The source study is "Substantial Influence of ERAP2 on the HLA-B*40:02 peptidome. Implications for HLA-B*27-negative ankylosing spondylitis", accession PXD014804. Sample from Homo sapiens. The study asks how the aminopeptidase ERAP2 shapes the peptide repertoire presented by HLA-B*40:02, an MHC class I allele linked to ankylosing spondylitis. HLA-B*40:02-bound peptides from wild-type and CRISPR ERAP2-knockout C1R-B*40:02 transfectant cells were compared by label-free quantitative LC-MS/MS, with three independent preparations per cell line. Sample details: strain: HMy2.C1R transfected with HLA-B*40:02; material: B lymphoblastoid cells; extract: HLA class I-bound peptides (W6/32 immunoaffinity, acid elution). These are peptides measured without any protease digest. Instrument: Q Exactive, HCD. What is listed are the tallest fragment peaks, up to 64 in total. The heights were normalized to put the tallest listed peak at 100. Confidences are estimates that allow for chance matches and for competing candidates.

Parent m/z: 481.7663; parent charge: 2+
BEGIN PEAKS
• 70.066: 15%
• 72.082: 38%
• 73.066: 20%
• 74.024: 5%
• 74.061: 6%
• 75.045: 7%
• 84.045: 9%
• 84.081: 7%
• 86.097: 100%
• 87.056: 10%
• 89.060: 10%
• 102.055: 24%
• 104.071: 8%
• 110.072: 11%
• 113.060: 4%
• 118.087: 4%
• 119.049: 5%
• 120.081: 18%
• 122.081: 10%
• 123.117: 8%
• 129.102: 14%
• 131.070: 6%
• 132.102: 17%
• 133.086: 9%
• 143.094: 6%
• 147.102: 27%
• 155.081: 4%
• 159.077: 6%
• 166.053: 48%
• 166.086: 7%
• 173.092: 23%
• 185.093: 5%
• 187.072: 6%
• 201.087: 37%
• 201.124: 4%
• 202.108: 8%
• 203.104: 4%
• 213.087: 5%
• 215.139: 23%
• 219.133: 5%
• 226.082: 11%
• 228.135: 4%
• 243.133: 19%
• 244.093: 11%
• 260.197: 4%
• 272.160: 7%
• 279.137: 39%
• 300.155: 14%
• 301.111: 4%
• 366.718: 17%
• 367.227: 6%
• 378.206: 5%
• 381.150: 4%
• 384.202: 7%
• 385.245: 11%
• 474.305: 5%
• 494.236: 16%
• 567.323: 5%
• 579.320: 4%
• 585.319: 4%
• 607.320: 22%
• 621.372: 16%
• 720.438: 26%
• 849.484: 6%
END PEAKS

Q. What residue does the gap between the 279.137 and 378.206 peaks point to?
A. It works out to 99.069, which fits valine (V) (residue mass 99.068).

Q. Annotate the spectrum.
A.
- y1, 166.053
- y2, 279.137
- y3, 378.206
- b2, 201.087
- b3, 300.155
- b6, 585.319
- y2-CH4SO, 215.139
- y4-CH4SO, 385.245
- a2, 173.092
- a3, 272.160
- imm V, 72.082
- imm T, 74.061
- imm E-H2O, 84.045
- imm L/I, 86.097
- imm E, 102.055

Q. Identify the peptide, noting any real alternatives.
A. {"AEVLTAVLM[+15.9949]": 0.99}